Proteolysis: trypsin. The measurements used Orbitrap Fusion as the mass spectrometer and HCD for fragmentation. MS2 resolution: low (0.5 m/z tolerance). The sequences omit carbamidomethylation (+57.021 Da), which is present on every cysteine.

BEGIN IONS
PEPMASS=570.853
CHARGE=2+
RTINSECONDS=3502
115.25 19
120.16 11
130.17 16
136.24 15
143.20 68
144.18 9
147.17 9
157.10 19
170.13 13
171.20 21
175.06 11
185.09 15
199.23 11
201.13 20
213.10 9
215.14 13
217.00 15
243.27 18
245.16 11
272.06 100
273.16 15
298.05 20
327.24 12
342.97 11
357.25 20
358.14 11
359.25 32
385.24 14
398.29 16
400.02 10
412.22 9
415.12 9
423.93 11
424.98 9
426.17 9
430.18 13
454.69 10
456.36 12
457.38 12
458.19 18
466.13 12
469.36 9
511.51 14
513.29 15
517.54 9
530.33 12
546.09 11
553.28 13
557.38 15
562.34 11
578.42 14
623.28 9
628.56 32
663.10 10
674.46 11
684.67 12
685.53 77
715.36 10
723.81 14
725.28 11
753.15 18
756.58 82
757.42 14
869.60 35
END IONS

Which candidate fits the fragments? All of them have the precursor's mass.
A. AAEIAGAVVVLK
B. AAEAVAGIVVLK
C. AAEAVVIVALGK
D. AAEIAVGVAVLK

Candidate A.

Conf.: 0.99
Peak annotations: y1 +K 147.17, y3 +VL 359.25, y4 +V 458.19, y5 +V 557.38, y6 +A 628.56, y7 +G 685.53, y8 +A 756.58, y9 +I 869.60, b2 +AA 143.20, b3 +E 272.06, b4 +I 385.24, b5 +A 456.36, b6 +G 513.29, a2 115.25, a4 357.25, y8 M+1 757.42